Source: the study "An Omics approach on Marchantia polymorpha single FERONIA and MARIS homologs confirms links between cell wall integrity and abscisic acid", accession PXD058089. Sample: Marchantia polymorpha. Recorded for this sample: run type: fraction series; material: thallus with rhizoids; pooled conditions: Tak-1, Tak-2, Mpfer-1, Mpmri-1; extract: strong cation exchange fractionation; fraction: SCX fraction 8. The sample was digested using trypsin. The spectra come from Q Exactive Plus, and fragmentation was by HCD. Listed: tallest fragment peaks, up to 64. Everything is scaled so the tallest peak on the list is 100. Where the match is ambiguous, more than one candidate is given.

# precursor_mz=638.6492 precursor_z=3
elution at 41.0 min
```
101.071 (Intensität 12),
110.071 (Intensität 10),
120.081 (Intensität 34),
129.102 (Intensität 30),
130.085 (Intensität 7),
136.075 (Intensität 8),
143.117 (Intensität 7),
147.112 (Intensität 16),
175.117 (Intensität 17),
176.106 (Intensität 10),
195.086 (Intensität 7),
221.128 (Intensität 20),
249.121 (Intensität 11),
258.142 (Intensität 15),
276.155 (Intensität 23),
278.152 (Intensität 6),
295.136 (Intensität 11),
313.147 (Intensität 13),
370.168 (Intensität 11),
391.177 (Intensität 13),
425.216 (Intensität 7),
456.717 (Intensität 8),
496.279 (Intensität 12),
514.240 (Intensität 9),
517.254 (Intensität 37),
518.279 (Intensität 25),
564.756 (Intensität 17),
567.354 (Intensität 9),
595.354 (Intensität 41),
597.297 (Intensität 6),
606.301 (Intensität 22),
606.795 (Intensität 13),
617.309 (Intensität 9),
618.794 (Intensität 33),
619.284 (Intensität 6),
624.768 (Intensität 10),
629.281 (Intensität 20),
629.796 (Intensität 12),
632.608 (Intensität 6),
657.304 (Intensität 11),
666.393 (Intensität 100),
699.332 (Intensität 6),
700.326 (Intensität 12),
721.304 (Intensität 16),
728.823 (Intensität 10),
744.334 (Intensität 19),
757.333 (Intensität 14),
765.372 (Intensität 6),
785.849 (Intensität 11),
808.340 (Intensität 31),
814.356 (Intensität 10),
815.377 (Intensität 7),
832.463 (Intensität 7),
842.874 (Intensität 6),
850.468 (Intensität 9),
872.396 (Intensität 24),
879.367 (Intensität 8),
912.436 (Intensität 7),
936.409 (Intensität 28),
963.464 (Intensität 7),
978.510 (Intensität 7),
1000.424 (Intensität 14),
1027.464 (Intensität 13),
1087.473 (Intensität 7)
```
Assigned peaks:
y(1) +R	175.117
y(4) +PMN	517.254
y(6) +GM[Oxidation]	721.304
y(7) +S	808.340
y(8) +A	879.367
y(9) +G	936.409
y(12)(2+) +PSQ	624.768
b(4)	496.279
b(5) +V	595.354
b(6) +A	666.393
b(8) +PS	850.468
b(9) +Q	978.510
b(10)(2+) +G	518.279
b(14)(2+)	699.332
y(6)-CH4SO	657.304
y(7)-CH4SO	744.334
y(8)-CH4SO	815.377
y(9)-CH4SO	872.396
b(8)-H2O	832.463
b(13)-NH3(2+)	617.309
a(5)	567.354
int. PSQ-H2O	295.136
int. PSQ	313.147
int. PSQG	370.168
Imm-Q	101.071
Peptide call: REPIVAPSQGASGM[Oxidation]PMNR
ID confidence: very high
Backbone bonds with an ion: 10 of 17; From protein: MI domain-containing protein (AXG93_960s1220, A0A176VG49); Protein's organism: Marchantia polymorpha; Neutral mass: 1912.926 Da